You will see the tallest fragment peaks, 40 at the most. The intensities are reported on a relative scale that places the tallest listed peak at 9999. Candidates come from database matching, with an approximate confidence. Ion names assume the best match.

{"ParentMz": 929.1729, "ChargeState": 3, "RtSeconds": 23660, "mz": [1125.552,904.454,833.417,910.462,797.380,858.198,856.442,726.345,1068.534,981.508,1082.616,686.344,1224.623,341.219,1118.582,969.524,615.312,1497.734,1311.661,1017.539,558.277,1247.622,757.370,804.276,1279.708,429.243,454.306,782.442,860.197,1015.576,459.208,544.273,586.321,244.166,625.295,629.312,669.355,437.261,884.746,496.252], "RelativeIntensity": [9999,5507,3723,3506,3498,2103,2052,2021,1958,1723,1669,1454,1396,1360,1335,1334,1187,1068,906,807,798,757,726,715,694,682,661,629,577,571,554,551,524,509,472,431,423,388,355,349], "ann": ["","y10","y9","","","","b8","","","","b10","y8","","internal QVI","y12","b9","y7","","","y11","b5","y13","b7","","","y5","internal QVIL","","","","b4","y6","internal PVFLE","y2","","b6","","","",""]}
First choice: TDLEVAQVILPVFLETIAFAADGGAPK (prob. 0.99)
Modified residues: none
Calculated monoisotopic mass: 2784.4949 Da
Intensity explained: 44%
Protein: Putative eukaryotic initiation factor 2B epsilon subunit (TGRH88_077840, A0A7J6K5L4)
Protein's organism: Toxoplasma gondii
Measured neutral mass: 2784.497 Da
Order not fixed by the main ion series: T1-E4, P11-L14, G23-A25, P26-K27

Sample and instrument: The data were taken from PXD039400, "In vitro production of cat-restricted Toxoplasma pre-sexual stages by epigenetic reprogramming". Species in the dataset: Homo sapiens and Toxoplasma gondii RH. Infected human fibroblasts were lysed in cell lysis buffer. Proteins were stacked on a NuPAGE gel and digested in-gel with trypsin. NanoLC-MS/MS used a 200 cm µPAC column, a 360-min gradient and a Q Exactive HF. Experimental condition: strain: RH AP2XII-1 mAID / AP2XI-2 mAID; material: infected human foreskin fibroblast cells; genotype: AP2XII-1 and AP2XI-2 conditional double knockdown (auxin-inducible degron); treatment: indole-3-acetic acid (AP2 depletion); time: 48 h; medium: DMEM with 10% fetal bovine serum. The protease here was trypsin. Mass spectrometer: Q Exactive HF.